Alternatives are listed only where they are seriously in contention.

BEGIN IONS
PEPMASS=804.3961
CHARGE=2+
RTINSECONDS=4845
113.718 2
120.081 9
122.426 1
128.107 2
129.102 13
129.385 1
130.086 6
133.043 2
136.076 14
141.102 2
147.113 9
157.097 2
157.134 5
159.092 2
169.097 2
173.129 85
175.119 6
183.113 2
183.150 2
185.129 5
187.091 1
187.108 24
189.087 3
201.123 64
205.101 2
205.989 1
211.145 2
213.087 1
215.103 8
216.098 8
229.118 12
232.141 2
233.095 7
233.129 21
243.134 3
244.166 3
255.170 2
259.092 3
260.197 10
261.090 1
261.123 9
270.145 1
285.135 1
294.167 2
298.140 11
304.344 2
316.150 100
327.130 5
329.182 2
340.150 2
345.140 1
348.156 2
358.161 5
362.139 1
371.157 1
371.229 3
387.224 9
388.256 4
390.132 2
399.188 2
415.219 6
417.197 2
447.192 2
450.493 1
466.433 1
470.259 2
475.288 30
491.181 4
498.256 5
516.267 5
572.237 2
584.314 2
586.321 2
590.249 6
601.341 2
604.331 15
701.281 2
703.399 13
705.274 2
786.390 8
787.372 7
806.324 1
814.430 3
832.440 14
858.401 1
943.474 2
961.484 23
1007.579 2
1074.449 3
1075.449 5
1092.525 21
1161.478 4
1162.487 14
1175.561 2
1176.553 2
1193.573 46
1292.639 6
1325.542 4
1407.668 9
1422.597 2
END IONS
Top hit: SLDVTMEEVESQIK
Match confidence: secure, 99%
Molecular formula: C67H114N16O27S
Intensity explained: 76%
Backbone bonds with an ion: 12 of 13
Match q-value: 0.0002
Measured neutral mass: 1606.778 Da
Peaks accounted for:
ion	m/z
y1-H2O+	129.10
y1-NH3+	130.09
y1+	147.11
a2+	173.13
b2-H2O+	183.11
internal DV-CO	187.11
b2+	201.12
internal TM-CO	205.10
internal DV	215.10
internal SQ	216.10
internal LD	229.12
internal TM	233.10
internal EE	259.09
y2+	260.20
internal ME	261.09
b3-H2O+	298.14
b3+	316.15
internal ESQ-H2O	327.13
internal SQI	329.18
internal EEV-H2O	340.15
internal ESQ	345.14
internal EEV	358.16
internal TME	362.14
y3-NH3+	371.23
a4+	387.22
y3+	388.26
internal MEE	390.13
b4+	415.22
internal DVTM	447.19
y4+	475.29
internal TMEE	491.18
b5-H2O+	498.26
b5+	516.27
y5-H2O+	586.32
y5+	604.33
y6+	703.40
y7-H2O+	814.43
y7+	832.44
y8-H2O+	943.47
y8+	961.48
y9+	1092.53
y10-H2O+	1175.56
y10-NH3+	1176.55
y10+	1193.57
y11+	1292.64
y12+	1407.67

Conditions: The peptides come from proteins digested with trypsin. Data were collected on Q Exactive.